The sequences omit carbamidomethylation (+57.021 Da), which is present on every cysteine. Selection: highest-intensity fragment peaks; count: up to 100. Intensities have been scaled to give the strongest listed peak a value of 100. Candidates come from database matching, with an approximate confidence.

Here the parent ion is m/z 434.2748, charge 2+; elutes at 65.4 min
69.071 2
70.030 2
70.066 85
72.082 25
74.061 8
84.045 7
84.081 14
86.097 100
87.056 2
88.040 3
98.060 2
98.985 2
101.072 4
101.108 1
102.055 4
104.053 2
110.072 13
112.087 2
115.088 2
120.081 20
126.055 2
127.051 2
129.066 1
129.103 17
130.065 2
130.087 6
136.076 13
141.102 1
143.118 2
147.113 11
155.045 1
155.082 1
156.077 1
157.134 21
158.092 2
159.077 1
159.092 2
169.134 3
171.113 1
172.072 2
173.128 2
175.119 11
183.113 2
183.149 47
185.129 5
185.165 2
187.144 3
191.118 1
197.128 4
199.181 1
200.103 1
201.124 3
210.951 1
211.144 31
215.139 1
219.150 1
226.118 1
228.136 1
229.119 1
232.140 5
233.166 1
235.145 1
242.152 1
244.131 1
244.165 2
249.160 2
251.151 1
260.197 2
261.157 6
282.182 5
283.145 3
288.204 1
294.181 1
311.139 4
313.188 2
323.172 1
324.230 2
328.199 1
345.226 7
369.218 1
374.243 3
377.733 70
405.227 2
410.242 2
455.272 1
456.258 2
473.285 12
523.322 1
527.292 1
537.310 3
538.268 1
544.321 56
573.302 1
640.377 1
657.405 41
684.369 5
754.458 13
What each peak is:
m/z 175.119: y1 +R
m/z 232.140: y2 +G
m/z 345.226: y3 +L
m/z 473.285: y4 +Q
m/z 544.321: y5 +A
m/z 657.405: y6 +L
m/z 754.458: y7 +P
m/z 377.733: y7++
m/z 211.144: b2 +LP
m/z 324.230: b3 +L
m/z 523.322: b5 +AQ
m/z 158.092: y1-NH3
m/z 328.199: y3-NH3
m/z 455.272: y4-H2O
m/z 456.258: y4-NH3
m/z 527.292: y5-NH3
m/z 640.377: y6-NH3
m/z 369.218: y7-NH3++
m/z 183.149: a2
m/z 143.118: int LG-CO
m/z 157.134: int LA-CO
m/z 171.113: int LG
m/z 185.129: int LA
m/z 200.103: int AQ
m/z 242.152: int QL
m/z 282.182: int PLA
m/z 313.188: int LAQ
m/z 410.242: int PLAQ
m/z 70.066: imm(P)
m/z 84.045: imm(Q-NH3)
m/z 86.097: imm(L/I)
m/z 101.072: imm(Q)
m/z 112.087: imm(R-NH3)
Putative peptide: LPLAQLGR - very strong, 99%
Molecular formula: C39H70N12O10
Calculated monoisotopic mass: 866.5338 Da
Explained intensity: 70%
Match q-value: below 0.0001
Stretches of unproven order: none

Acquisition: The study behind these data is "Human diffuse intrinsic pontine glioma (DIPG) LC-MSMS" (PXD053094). The origin of the sample is Homo sapiens. Experimental condition: material: anti-Flag immunoprecipitate from whole-cell lysate; extract: Flag affinity pull-down, SDS-PAGE gel bands. Protein digestion was performed with trypsin. Peptides were fragmented with HCD and the spectra were recorded on Q Exactive HF.